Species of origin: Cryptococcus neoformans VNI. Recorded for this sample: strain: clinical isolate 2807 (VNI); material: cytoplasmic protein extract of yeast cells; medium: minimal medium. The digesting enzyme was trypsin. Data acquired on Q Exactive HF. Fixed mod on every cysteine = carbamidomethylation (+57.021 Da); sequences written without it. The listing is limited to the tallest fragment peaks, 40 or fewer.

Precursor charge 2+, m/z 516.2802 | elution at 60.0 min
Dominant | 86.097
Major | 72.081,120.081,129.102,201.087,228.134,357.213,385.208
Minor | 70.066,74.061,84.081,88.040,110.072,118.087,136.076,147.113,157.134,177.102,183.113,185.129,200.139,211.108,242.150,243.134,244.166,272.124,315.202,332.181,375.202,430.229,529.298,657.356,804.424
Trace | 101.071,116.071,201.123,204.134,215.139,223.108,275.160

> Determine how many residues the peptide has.
Residues: 9.

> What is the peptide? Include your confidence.
* INFQVDAPK [99%]

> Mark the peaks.
70.066 imm P
72.081 imm V
84.081 imm K-NH3
86.097 imm L/I
88.040 imm D
101.071 imm Q
120.081 imm F
129.102 y1-H2O+
147.113 y1+
200.139 a2+
211.108 b2-NH3+
228.134 b2+
244.166 y2+
315.202 y3+
375.202 b3+
430.229 y4+
529.298 y5+
657.356 y6+
804.424 y7+

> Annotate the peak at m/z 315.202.
What appears at m/z 315.202 is y3+, namely the last 3 residues (APK), charge 1+.

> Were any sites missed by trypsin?
No missed sites.

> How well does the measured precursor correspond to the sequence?
Calculation gives m/z 516.2796, hence an error of +1.1 ppm.

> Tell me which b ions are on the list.
b2 and b3.